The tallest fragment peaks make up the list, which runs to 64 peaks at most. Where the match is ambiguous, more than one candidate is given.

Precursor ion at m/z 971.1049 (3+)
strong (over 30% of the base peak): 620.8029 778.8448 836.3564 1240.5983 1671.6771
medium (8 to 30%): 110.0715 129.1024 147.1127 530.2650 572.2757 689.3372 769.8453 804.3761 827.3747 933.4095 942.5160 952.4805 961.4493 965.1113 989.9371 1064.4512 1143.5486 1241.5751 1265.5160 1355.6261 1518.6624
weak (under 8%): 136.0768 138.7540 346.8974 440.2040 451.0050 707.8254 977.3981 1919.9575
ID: DGDSYRSPWSNKYDPPLEDGAMPSAR
Probability: 0.90
Mods: none
Chemical formula: C125H183N35O44S
Backbone bonds with an ion: 8 of 25
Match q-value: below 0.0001
Precursor neutral mass: 2910.293 Da
Explained peaks:
mz,ion
136.08,Imm-Y
572.28,y11(2+)
620.80,y12(2+)
689.34,y7
769.85,b13-H2O(2+)
778.84,b13(2+)
804.38,y8
836.36,b14(2+)
933.41,y9
965.11,precursor-H2O(3+)
989.94,b17(2+)
1064.45,b9
1143.55,y11
1240.60,y12
1265.52,b11
1355.63,y13
1671.68,b14

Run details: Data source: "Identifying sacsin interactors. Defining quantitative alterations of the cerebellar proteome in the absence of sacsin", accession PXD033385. Species listed for the study: Homo sapiens and Mus musculus. The sample: strain: C57BL/6; material: cerebellum; genotype: wild type; extract: whole tissue lysate (8 M urea); method: Orbitrap Exploris 480. Digestion of the proteins employed trypsin. Precursor fragmentation: HCD.